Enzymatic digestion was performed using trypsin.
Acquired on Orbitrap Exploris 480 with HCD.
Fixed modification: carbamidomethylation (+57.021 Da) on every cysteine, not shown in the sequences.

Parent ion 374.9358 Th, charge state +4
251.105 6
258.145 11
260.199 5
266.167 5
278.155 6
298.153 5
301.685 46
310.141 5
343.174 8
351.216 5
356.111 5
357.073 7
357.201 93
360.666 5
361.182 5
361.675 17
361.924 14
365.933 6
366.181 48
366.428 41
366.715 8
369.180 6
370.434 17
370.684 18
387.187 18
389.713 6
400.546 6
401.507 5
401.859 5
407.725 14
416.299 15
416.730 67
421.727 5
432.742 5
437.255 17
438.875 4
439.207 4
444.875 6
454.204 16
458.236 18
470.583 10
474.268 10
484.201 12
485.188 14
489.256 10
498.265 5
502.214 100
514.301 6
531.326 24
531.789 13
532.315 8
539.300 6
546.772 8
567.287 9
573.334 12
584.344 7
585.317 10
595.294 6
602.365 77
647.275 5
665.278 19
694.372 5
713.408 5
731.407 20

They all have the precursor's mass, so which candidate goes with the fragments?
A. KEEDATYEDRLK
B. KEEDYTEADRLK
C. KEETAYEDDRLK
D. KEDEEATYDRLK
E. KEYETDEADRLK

Final answer: B, KEEDYTEADRLK.

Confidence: high, 99%
Fragment assignments:
258.145 → b2
260.199 → y2
266.167 → y4++
278.155 → y7+++
301.685 → y5++
343.174 → int(ADR)
357.201 → y6-H2O++
369.180 → b3-H2O
370.434 → parent-H2O++++
370.684 → parent-NH3++++
387.187 → b3
407.725 → y7-H2O++
416.299 → y3
416.730 → y7++
484.201 → b4-H2O
485.188 → b4-NH3
489.256 → y8-H2O++
498.265 → y8++
502.214 → b4
514.301 → y4-NH3
531.326 → y4
546.772 → y9-H2O++
602.365 → y5
647.275 → b5-H2O
665.278 → b5
731.407 → y6